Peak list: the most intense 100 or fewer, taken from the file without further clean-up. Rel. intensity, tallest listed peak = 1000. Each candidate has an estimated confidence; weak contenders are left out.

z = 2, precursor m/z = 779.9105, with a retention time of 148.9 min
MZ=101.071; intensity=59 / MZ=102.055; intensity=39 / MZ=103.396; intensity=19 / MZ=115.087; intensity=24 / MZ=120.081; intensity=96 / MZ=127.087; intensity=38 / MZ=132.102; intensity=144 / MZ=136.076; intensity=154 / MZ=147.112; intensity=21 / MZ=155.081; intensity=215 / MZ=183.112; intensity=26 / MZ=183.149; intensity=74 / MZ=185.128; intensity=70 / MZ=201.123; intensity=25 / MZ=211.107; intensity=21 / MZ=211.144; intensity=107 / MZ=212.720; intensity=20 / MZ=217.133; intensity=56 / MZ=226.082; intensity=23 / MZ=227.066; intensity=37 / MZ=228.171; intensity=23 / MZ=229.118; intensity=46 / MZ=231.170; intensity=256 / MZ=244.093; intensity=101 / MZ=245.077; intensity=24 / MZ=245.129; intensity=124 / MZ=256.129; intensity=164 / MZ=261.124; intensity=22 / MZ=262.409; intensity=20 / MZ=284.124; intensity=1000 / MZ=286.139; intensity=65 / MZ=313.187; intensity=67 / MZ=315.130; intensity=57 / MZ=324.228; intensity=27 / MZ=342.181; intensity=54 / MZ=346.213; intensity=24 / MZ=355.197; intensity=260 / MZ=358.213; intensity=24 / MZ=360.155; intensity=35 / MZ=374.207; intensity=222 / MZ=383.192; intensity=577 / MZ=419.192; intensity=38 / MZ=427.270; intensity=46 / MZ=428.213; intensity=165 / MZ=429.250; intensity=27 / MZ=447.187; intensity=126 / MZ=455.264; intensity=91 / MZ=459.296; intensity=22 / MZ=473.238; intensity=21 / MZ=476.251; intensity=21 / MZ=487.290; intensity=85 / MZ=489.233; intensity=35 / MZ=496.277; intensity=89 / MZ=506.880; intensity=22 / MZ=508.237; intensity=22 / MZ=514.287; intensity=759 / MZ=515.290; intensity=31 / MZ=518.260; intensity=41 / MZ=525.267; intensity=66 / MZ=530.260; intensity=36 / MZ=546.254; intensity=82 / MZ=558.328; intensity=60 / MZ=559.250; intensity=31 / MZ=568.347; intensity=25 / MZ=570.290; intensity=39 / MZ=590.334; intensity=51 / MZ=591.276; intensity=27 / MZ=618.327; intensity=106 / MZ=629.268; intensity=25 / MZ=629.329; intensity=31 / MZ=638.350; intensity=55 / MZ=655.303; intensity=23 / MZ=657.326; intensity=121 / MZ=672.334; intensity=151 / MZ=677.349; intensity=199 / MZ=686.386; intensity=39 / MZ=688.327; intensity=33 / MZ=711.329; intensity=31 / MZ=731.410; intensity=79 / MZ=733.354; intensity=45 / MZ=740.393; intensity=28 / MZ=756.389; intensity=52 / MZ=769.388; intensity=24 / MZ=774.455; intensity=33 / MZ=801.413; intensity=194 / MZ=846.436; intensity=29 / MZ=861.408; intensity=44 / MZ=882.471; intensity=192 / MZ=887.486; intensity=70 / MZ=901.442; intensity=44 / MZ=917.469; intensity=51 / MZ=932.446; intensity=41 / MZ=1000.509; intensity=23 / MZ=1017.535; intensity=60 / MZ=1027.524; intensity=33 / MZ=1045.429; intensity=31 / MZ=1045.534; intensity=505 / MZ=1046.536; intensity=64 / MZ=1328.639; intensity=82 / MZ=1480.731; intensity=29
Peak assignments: 132.102 (y1+ +L), 231.170 (y2+ +V), 514.287 (y5+ +PGE), 677.349 (y6+ +Y), 887.486 (y8+ +PL), 185.128 (b2+ +LA), 313.187 (b3+ +Q), 428.213 (b4+ +D), 525.267 (b5+ +P), 672.334 (b6+ +F), 769.388 (b7+ +P), 882.471 (b8+ +L), 1045.534 (b9+ +Y), 1328.639 (b12+ +PGE), 496.277 (y5-H2O+), 508.237 (b5-NH3+), 655.303 (b6-NH3+), 1027.524 (b9-H2O+), 1017.535 (a9+), 284.124 (internal PGE), 286.139 (internal GEV), 315.130 (internal AQD), 342.181 (internal PFP), 358.213 (internal FPL), 360.155 (internal DPF), 374.207 (internal PLY), 383.192 (internal PGEV), 447.187 (internal YPGE), 455.264 (internal PFPL), 618.327 (internal PFPLY), 657.326 (internal PLYPGE), 101.071 (imm(Q)), 102.055 (imm(E)), 120.081 (imm(F)), 136.076 (imm(Y)), 515.290 (y5+ M+1), 1046.536 (b9+ M+1)
Call: LAQDPFPLYPGEVL
ID confidence: 0.99
Runners-up: none
PTMs: none
Chemical formula: C75H111N15O21
Calculated monoisotopic mass: 1557.8079 Da
Bond coverage: 10 of 13
Protein: Major vault protein (MVP, Q14764)
Protein's organism: Homo sapiens
Precursor neutral mass: 1557.806 Da
Cleavage: one end was not made by the enzyme
Order not fixed by the main ion series: L1-A2, P10-E12

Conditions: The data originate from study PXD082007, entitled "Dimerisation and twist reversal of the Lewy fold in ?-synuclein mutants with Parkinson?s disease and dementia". Species: Homo sapiens. Experimental condition: material: brain; extract: sarkosyl-insoluble fraction; clinical group: Parkinson's disease; method: label-free LC-MS/MS, Q Exactive Plus. Digest: trypsin. Dissociation method: HCD.